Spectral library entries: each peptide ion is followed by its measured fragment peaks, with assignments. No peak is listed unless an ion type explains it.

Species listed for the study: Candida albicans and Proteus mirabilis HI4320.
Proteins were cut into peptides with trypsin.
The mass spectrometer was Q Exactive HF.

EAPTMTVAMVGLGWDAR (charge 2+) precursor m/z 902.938
158.092, 100 y1-NH3
173.093, 173 a2
175.119, 390 y1
201.088, 294 b2
228.135, 238 int GLG
246.157, 999 y2
312.136, 135 int PTM-H2O
330.148, 96 int PTM
381.175, 107 b4-H2O
403.201, 111 int MTVA
587.264, 94 y5-NH3
604.282, 198 y5
717.358, 117 y6
774.387, 478 y7
873.458, 332 y8
1004.504, 430 y9
1075.536, 739 y10
1174.592, 301 y11
1275.658, 390 y12
1406.711, 97 y13
Reliability: 0.99

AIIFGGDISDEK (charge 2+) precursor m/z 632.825
120.081, 611 immonium F
129.102, 612 y1-H2O
130.087, 256 y1-NH3
147.113, 343 y1
157.134, 999 a2
167.119, 54 b2-H2O
173.129, 107 int IS-CO
185.129, 679 b2
201.124, 231 int IS
205.099, 89 int FG
229.118, 78 int DI
230.077, 65 int GGD
233.165, 308 int IF-CO
245.078, 57 int DE
258.145, 219 y2-H2O
261.160, 128 int IF
276.155, 181 y2
298.212, 98 b3
377.145, 190 int FGGD
391.182, 199 y3
478.213, 291 y4
591.297, 197 y5
820.369, 384 y8
967.441, 283 y9
1080.520, 72 y10
Reliability: 0.99

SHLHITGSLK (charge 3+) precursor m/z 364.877
129.102, 857 y1-H2O
130.086, 854 y1-NH3
147.112, 892 y1
197.103, 108 a2
207.088, 107 b2-H2O
225.098, 999 b2
228.097, 235 int TGS-H2O
246.108, 344 int TGS
260.197, 288 y2
320.173, 125 b3-H2O
338.181, 917 b3
388.207, 157 int HLH
404.248, 211 y4
447.244, 289 a4
475.240, 326 b4
505.295, 262 y5
Reliability: 0.99

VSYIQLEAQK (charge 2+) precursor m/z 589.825
129.103, 178 y1-H2O
130.086, 91 y1-NH3
136.076, 999 immonium Y
147.113, 128 y1
159.113, 121 a2
169.098, 34 b2-H2O
187.108, 79 b2
257.162, 60 y2-H2O
258.145, 85 y2-NH3
275.171, 50 y2
332.161, 119 b3-H2O
346.212, 151 y3
364.185, 30 int SYI
371.194, 54 int QLE
405.215, 65 int YIQ
442.230, 47 int QLEA
457.243, 45 y4-H2O
475.254, 119 y4
571.312, 50 y5-NH3
698.392, 51 y6-H2O
699.367, 127 y6-NH3
716.395, 108 y6
829.485, 94 y7
992.539, 35 y8
Reliability: 0.99